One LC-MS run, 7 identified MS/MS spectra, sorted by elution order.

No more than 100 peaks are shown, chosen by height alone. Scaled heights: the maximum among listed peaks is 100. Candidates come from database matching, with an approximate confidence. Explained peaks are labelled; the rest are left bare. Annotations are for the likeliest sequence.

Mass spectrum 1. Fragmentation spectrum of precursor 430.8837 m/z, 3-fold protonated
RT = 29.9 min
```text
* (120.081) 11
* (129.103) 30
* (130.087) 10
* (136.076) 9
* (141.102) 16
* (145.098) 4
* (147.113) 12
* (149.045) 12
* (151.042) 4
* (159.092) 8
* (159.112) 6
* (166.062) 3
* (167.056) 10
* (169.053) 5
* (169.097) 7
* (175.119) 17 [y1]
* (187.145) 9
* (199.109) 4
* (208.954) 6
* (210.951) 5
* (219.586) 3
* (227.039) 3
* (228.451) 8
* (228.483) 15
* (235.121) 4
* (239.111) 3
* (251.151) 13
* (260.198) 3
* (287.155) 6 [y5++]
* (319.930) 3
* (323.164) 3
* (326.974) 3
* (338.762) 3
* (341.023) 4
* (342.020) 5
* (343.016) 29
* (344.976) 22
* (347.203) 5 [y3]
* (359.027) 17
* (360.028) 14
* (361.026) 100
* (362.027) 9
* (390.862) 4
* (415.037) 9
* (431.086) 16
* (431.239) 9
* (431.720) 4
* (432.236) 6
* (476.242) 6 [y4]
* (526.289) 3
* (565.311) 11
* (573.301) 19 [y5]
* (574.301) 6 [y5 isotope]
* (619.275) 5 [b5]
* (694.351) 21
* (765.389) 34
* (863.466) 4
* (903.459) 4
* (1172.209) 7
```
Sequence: M(ox)KDDLVPETAR
Confidence in the match: 90%
Other contenders: nothing close

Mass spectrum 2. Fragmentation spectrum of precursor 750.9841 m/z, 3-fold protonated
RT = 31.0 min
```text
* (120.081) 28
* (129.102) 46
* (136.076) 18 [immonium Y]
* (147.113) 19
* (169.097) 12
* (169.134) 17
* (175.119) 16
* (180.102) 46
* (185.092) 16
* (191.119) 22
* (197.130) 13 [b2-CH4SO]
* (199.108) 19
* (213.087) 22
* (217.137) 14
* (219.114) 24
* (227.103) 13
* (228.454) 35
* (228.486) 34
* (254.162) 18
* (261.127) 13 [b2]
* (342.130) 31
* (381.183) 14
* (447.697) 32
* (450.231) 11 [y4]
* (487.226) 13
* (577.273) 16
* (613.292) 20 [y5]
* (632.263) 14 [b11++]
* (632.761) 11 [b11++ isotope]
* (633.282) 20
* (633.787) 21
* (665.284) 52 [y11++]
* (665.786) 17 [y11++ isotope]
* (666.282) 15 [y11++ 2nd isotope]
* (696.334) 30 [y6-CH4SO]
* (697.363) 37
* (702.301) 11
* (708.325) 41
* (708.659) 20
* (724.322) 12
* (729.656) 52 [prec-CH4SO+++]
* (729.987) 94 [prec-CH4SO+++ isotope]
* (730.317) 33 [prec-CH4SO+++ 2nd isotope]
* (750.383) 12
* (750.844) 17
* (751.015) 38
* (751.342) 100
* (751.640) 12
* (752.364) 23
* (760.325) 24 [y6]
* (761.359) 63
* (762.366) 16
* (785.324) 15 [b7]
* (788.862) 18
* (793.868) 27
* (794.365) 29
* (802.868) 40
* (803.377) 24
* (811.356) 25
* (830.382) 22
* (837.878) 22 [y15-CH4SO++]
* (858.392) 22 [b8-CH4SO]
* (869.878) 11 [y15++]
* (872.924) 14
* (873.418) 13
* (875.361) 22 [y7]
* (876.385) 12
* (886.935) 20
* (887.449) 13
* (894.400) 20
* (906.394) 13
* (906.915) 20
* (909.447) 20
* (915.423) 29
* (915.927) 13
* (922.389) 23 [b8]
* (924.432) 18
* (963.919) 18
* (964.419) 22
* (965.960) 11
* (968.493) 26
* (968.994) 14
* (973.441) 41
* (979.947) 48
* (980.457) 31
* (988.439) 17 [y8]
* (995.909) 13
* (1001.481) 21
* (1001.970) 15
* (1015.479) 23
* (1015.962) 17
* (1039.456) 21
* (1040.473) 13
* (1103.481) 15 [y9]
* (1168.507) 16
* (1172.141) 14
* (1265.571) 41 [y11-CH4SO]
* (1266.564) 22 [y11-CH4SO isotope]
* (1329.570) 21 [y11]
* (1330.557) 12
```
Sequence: LM(ox)DHGQSHPEDIDM(ox)YSTRS
Confidence in the match: 90%
Other contenders: nothing close

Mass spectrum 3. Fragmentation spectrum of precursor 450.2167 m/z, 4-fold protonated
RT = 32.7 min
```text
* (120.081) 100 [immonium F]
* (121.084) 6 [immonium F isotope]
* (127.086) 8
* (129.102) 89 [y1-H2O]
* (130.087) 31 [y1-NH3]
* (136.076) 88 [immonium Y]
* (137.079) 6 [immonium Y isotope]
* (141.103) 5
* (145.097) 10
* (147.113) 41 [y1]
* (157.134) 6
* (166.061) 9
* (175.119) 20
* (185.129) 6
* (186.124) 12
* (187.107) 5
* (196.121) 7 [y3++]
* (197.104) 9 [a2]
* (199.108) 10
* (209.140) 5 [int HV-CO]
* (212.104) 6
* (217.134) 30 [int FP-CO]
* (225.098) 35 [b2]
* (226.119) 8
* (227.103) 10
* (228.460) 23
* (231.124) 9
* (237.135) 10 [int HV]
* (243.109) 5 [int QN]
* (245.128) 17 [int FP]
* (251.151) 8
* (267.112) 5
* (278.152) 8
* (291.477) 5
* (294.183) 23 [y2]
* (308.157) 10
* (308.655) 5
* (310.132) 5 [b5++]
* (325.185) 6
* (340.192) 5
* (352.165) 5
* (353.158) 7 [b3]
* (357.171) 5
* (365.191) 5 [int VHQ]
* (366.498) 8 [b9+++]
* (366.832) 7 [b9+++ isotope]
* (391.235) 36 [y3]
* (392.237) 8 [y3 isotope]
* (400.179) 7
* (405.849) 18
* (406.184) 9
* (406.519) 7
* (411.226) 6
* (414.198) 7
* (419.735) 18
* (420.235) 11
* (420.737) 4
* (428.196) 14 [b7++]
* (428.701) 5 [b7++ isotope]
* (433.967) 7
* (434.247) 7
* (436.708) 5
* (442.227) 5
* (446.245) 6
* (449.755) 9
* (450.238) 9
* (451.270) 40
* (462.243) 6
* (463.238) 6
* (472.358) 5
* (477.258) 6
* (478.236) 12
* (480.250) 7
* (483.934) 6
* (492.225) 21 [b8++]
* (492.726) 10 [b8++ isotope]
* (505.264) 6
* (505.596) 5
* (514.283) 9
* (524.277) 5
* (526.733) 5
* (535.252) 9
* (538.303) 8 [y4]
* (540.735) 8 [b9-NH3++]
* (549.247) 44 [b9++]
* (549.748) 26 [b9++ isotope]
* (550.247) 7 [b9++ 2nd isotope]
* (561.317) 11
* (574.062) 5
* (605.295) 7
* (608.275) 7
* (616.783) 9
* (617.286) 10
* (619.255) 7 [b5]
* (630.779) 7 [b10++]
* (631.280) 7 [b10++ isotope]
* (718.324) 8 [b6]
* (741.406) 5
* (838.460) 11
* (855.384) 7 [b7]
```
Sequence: SHQEHVHQNYFPFK
Confidence in the match: 99%
Other contenders: nothing close

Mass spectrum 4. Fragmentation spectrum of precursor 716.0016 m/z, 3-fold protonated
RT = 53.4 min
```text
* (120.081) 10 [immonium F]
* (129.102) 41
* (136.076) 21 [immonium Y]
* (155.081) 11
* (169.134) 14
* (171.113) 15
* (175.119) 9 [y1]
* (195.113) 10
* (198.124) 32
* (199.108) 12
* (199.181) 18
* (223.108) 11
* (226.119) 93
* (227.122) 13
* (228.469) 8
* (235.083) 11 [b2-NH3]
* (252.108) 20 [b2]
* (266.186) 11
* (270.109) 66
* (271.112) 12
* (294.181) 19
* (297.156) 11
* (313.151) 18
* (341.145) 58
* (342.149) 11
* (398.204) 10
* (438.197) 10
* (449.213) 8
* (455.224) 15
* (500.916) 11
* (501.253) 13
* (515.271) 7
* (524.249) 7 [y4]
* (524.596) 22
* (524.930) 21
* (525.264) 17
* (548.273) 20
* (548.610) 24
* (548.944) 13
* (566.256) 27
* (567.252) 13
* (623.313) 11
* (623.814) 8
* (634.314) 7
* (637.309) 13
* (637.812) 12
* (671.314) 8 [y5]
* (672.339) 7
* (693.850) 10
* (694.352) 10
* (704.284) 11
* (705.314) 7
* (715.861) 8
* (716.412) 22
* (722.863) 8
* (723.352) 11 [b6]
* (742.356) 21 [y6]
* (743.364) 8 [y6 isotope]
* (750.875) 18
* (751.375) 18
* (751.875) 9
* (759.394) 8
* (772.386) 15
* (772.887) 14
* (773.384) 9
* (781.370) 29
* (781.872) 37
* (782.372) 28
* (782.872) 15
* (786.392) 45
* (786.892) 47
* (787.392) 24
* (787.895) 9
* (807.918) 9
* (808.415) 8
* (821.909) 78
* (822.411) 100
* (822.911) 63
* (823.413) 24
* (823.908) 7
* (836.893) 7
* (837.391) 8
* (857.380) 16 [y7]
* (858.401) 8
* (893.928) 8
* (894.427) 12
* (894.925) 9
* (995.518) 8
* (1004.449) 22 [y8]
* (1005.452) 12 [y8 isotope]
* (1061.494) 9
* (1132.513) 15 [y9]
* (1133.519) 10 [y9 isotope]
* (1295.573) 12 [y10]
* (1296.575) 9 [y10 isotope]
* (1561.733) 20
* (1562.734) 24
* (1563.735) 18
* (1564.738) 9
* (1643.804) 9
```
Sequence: NHQETLKYQFDAFYGER
Confidence in the match: 90%
Other contenders: nothing close

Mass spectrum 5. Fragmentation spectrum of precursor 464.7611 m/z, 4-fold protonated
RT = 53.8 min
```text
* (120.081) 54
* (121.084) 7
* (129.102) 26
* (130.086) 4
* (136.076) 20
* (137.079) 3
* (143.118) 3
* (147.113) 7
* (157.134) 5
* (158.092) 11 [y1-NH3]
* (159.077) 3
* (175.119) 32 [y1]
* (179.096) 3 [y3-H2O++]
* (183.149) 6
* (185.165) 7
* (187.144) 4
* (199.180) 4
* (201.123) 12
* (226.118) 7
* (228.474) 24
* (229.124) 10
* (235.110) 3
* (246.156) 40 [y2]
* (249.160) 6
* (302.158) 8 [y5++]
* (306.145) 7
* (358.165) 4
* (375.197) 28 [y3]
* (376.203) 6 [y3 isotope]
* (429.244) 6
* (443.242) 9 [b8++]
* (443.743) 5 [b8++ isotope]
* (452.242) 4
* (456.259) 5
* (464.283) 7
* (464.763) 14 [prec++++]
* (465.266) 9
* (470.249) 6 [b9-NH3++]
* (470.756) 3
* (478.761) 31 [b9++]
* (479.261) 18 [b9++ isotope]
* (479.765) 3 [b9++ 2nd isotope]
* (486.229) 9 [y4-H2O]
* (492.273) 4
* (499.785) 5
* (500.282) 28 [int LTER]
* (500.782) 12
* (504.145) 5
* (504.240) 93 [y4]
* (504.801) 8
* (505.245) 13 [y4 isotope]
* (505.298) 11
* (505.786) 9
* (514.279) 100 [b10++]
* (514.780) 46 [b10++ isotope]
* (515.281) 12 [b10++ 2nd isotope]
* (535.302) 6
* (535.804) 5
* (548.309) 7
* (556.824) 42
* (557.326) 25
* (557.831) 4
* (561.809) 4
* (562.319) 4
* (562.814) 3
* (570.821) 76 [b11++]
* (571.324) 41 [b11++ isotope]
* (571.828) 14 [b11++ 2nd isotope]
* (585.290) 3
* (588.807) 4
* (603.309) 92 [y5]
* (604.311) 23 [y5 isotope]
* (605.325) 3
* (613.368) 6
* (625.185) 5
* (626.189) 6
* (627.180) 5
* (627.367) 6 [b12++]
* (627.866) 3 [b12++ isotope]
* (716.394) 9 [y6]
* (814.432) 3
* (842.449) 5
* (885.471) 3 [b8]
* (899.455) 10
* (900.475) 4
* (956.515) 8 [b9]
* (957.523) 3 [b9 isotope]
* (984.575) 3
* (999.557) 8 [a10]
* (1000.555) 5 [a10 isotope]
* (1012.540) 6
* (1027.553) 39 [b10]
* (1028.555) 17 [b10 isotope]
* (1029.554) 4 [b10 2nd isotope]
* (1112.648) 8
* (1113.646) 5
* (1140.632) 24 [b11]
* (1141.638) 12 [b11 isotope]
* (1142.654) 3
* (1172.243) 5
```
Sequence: KGLTEREAAALIVEEAR
Confidence in the match: 99%
Other contenders: nothing close

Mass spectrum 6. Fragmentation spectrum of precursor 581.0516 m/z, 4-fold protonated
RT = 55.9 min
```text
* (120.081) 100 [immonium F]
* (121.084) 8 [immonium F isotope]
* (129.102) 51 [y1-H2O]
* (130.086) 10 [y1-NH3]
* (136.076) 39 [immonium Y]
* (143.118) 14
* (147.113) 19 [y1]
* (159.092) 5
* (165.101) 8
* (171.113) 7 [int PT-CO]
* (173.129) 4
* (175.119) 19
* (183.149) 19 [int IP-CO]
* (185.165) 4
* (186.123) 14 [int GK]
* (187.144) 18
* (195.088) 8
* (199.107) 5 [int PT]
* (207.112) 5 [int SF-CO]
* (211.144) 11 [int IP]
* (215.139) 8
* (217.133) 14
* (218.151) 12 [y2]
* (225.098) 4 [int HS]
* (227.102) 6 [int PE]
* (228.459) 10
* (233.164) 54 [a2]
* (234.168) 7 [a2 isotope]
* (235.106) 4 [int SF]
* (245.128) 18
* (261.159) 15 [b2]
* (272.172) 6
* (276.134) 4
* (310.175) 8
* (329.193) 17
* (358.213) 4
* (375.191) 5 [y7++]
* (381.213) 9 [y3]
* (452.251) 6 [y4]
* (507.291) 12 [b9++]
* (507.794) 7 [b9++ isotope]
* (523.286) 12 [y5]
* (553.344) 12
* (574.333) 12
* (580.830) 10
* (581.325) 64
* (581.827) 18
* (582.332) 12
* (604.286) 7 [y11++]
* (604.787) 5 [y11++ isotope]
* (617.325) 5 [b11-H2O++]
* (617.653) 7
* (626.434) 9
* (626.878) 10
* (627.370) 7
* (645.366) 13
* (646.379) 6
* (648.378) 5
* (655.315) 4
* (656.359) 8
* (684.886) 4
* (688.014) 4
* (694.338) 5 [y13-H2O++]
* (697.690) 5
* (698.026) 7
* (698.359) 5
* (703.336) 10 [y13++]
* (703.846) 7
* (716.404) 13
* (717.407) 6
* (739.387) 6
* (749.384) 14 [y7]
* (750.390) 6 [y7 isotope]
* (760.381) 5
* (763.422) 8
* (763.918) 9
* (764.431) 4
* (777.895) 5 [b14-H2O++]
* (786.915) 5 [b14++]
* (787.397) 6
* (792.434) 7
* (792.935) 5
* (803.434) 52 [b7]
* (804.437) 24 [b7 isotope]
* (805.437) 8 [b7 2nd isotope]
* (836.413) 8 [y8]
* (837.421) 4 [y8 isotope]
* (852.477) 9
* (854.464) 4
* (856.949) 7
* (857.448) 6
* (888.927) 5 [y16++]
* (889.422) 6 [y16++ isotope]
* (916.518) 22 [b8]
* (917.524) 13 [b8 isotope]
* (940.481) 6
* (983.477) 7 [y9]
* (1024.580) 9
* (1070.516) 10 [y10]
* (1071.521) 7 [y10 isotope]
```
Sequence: FIVGKEEIPTHSFSPEAAYAK
Confidence in the match: 99%
Other contenders: nothing close

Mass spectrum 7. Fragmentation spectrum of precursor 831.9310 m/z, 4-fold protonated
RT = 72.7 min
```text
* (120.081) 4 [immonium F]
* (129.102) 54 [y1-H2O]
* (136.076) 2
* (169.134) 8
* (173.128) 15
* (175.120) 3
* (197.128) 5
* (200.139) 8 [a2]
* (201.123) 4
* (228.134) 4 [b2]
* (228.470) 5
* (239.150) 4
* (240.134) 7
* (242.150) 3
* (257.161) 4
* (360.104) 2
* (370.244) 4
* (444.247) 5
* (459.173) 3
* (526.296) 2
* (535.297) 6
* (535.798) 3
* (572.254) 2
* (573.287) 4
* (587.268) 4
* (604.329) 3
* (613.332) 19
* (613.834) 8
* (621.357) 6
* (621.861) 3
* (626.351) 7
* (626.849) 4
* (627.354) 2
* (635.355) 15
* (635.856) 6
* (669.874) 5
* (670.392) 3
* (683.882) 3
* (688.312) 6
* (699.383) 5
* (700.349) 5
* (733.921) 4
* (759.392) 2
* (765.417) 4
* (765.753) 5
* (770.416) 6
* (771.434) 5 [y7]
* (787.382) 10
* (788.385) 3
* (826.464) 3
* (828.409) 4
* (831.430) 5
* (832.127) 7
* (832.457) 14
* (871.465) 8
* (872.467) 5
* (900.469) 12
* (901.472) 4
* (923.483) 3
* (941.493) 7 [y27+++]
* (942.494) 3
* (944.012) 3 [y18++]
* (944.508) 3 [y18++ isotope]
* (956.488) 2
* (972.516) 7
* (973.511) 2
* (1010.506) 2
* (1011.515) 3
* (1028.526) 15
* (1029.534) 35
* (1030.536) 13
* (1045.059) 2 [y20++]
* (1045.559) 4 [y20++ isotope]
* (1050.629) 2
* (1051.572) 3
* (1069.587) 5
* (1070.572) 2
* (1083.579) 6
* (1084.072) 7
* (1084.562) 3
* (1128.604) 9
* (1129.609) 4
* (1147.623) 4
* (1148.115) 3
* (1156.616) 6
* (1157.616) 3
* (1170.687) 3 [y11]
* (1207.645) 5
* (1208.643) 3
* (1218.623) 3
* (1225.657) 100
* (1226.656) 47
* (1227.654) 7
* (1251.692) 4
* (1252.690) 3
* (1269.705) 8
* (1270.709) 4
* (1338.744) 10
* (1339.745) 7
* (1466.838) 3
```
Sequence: NIFQSTMLTEATTSNSSLDISAIKPNKDGLK
Confidence in the match: 90%
Other contenders: nothing close
Likely co-fragmented peptide: SLKDEDVLQKLPVGTTATLYFR, charge 3, m/z 832.12; its peaks: 175.120 y1 | 201.123 b2 | 444.247 b4 | 573.287 b5 | 688.312 b6 | 699.383 y5 | 770.416 y6 | 787.382 b7 | 871.465 y7 | 900.469 b8 | 972.516 y8 | 1028.526 b9 | 1029.534 y9 | 1128.604 y10 | 1156.616 b10 | 1225.657 y11 | 1269.705 b11 | 1338.744 y12 | 1466.838 y13

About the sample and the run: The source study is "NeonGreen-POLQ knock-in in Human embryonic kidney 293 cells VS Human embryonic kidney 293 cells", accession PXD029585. The sample was prepared from Homo sapiens. The sample: strain: HEK-293T; material: nuclear extract; extract: mNeonGreen-Trap immunoprecipitation. Digestion: trypsin. MS2 spectra: HCD, acquired on Orbitrap Exploris 480.